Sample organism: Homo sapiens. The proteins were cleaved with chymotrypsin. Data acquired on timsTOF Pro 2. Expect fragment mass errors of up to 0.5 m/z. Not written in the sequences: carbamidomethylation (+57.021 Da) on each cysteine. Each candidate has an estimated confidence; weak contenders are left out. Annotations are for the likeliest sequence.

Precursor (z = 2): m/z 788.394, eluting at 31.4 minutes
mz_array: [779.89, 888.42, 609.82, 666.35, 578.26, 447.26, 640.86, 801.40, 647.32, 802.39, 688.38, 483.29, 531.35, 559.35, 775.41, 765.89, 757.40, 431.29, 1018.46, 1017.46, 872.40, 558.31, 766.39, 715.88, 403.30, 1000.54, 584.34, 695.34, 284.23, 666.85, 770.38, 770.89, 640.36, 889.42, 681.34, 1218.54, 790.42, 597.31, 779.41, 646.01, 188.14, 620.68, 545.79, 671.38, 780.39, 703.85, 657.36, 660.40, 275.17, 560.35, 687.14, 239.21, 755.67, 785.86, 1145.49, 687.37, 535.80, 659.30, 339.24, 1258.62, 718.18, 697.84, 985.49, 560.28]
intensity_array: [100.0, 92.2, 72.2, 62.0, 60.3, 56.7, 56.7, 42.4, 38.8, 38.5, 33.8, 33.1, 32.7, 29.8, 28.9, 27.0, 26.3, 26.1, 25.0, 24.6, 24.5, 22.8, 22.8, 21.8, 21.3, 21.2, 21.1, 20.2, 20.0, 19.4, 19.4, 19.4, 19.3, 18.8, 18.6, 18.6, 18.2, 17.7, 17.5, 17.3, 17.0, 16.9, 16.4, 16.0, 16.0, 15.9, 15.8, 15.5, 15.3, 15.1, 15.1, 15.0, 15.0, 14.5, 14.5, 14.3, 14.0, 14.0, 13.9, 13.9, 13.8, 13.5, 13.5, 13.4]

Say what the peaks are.
- 284.23: b3
- 403.30: a4
- 431.29: b4
- 447.26: y3
- 531.35: a5
- 558.31: y4-17
- 559.35: b5
- 560.28: b5 iso1
- 660.40: a6
- 671.38: b6-17
- 687.37: y5-17
- 688.38: b6
- 757.40: b7-18
- 775.41: b7
- 779.41: precursor-18^2
- 801.40: y6
- 872.40: b8
- 888.42: y7
- 889.42: y7 iso1
- 1017.46: y8
- 1145.49: y9

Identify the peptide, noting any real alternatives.
GLLFQESPEQKNW, 99%

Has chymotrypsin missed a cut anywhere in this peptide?
3 skipped, after L2, L3 and F4.

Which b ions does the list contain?
b3, b4, b5, b6, b7 and b8.